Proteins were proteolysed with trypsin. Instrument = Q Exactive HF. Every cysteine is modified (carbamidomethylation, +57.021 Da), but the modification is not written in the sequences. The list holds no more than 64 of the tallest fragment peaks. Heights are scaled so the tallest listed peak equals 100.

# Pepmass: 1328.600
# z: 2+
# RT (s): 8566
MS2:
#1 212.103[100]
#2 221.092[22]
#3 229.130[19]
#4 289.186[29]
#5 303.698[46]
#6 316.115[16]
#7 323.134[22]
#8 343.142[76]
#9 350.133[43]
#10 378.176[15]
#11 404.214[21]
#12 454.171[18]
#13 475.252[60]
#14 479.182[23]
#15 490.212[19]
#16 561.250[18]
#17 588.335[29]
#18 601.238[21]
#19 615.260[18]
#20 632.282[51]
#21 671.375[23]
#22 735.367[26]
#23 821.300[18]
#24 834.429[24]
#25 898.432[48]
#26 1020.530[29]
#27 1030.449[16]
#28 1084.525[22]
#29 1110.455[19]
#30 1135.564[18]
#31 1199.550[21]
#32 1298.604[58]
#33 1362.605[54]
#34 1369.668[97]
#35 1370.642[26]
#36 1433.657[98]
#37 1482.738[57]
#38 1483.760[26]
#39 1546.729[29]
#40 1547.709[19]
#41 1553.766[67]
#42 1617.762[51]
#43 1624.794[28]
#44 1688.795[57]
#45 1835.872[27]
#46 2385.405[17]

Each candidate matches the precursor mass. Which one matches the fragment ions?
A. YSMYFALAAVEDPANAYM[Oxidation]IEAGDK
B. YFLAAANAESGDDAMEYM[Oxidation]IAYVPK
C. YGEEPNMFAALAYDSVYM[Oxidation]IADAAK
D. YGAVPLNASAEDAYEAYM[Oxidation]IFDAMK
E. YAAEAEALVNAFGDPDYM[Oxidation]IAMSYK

C
How many b and y ions does each candidate match? 0 for A, 0 for B, 19 for C, 1 for D and 0 for E.

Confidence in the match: 99%
Matched peaks:
mz,ion
289.186,y3
404.214,y4
475.252,y5
588.335,y6
735.367,y7
898.432,y8
1084.525,y10
1199.550,y11
1362.605,y12
1433.657,y13
1546.729,y14
1617.762,y15
1688.795,y16
1835.872,y17
221.092,b2
350.133,b3
479.182,b4
821.300,b7
1110.455,b10
834.429,y8-64
1020.530,y10-64
1135.564,y11-64
1482.738,y14-64
212.103,int PN
316.115,int GEE
343.142,int PNM
490.212,int PNMF
561.250,int PNMFA
632.282,int PNMFAA